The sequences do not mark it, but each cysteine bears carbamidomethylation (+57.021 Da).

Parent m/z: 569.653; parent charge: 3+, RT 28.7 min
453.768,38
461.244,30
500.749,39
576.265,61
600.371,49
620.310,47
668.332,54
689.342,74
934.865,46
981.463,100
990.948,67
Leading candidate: KLLLHGDQILDEANK (0.90)
Elemental formula: C75H127N21O24 | Calculated monoisotopic mass: 1705.9363 Da | Intensity explained: 44% | Observed mass: 1705.937 Da | Residues whose order the peaks leave open: K1-L4, H5-I9, E12-K15
Fragment annotation: 461.244 is y4, 576.265 is y5, 689.342 is y6, 620.310 is y11++, 668.332 is y12-NH3++

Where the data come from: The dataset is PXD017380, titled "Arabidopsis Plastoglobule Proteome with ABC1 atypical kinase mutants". The specimen is from Arabidopsis thaliana. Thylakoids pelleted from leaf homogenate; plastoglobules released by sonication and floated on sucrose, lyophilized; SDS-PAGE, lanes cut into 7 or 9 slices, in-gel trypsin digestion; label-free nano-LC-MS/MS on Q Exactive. The sample: strain: Col-0; time: 2.5 weeks growth; medium: soil, 16 hour photoperiod. The proteins underwent trypsin digestion. MS/MS acquired on Q Exactive.